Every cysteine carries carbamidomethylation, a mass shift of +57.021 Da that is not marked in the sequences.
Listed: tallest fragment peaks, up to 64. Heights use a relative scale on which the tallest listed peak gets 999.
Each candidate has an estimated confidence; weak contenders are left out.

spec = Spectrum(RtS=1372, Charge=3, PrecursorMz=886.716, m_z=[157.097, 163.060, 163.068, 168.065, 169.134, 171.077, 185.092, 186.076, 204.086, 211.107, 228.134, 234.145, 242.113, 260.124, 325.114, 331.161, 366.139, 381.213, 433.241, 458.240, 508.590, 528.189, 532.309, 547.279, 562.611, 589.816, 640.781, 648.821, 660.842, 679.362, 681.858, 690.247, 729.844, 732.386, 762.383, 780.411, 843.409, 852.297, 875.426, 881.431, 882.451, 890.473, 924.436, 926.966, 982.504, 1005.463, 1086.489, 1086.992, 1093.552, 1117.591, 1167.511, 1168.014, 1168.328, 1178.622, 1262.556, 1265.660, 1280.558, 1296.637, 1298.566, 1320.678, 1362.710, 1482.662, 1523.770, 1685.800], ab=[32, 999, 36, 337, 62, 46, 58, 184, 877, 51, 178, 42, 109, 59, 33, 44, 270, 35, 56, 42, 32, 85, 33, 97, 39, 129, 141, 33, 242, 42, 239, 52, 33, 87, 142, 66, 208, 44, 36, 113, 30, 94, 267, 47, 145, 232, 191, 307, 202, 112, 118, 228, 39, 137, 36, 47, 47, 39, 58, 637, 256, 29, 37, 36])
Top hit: VQPFN[+1540.5285]VTQGK 0.90
Modifications: an N-glycan of composition HexNAc2Hex7 on N5
Explained intensity: 48%
Backbone bonds with an ion: 3 of 9
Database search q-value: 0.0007
Identified fragments: y4 (433.241) | y5 (532.309) | y8 (890.473) | b2 (228.134) | b2-NH3 (211.107) | HexNAc-2H2O oxonium (168.065) | HexNAc-H2O oxonium (186.076) | HexNAc oxonium (204.086) | HexHexNAc oxonium (366.139) | Y2^3 (508.590) | Hex2HexNAc oxonium (528.189) | Y3^3 (562.611) | Y1^2 (660.842) | Y2^2 (762.383) | Y3^2 (843.409) | Y4^2 (924.436) | Y5^2 (1005.463) | Y0 (1117.591) | Y1 (1320.678) | Y2 (1523.770) | Y3 (1685.800) | int. PFNV (458.240)

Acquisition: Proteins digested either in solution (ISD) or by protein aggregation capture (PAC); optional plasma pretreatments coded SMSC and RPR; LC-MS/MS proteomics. Digestion protease: trypsin. Frag. method: HCD.